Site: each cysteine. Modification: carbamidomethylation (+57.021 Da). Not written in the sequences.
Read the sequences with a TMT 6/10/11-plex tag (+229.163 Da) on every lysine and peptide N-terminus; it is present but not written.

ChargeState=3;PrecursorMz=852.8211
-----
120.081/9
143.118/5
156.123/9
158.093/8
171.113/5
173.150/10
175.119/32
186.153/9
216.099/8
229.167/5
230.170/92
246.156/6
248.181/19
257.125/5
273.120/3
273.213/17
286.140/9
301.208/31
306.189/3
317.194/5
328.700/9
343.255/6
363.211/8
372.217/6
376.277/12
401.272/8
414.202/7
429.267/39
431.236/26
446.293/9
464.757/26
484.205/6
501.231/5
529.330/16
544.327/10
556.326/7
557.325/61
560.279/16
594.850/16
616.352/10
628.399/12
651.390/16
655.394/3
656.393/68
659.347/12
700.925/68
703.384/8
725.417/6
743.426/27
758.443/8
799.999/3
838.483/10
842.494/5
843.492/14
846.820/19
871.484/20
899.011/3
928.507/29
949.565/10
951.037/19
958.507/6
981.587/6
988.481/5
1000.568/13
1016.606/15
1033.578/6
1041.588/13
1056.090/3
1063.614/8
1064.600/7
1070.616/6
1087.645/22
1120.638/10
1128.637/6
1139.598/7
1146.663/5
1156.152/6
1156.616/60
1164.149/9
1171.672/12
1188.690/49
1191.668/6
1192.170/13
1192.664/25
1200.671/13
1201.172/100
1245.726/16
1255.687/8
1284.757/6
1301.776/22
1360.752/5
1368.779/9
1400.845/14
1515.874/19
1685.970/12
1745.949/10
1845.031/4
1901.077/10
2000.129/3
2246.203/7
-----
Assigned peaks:
143.12,internal GL-CO
158.09,y1-NH3
171.11,internal GL
175.12,y1
216.10,internal SQ
230.17,whole tag
246.16,y2
257.13,internal QQ
273.12,internal SQG
273.21,a1
286.14,internal GLD
301.21,b1
317.19,y3
401.27,a2
429.27,b2
431.24,y4
529.33,a3
544.33,y8^2+
557.33,b3
560.28,y5
594.85,y9^2+
628.40,a4
651.39,y10^2+
656.39,b4
659.35,y6
700.93,y11^2+
725.42,b5-H2O
743.43,b5
758.44,y12^2+
843.49,y14^2+
846.82,precursor-H2O^3+
871.48,b6
899.01,y15-NH3^2+
928.51,b7
949.57,b14^2+
951.04,y16^2+
1000.57,y17^2+
1016.61,y7
1041.59,b8
1056.09,y18-NH3^2+
1063.61,b16^2+
1064.60,y18^2+
1070.62,y8-NH3
1087.65,y8
1120.64,b17^2+
1128.64,y19^2+
1139.60,b9-NH3
1156.15,b18^2+
1156.62,b9
1171.67,y9-NH3
1188.69,y9
1191.67,b19^2+
1192.17,b19^2+ 13C
1192.66,b19^2+ 13C2
1255.69,b10
1284.76,y10-NH3
1301.78,y10
1368.78,b11
1400.85,y11
1515.87,y12
1685.97,y14
1901.08,y16
2000.13,y17
Peptide: AQQVSQGLDVLTAKVENAAR (firm)
Modifications: only the fixed ones; Formula: C104[13C]8H192N30[15N]2O35; Monoisotopic mass: 2555.4437 Da; Error: -0.9 ppm; Share of listed intensity explained: 74%; Bond coverage: 19 of 19; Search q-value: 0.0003; Measured neutral mass: 2555.441 Da

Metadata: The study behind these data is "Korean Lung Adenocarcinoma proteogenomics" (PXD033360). The sample analysed here came from Homo sapiens. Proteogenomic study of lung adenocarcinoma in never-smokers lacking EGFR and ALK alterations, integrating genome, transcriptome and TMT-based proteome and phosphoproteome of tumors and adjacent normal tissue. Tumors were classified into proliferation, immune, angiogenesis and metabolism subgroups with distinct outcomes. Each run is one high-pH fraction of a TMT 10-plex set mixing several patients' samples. Experimental condition: material: lung tissue; clinical group: never-smoker lung adenocarcinoma without EGFR or ALK alteration; extract: tryptic peptides, high-pH reversed-phase fraction, global proteome; fraction: 15. Enzyme: trypsin. The instrument was Q Exactive, and the fragmentation method was HCD.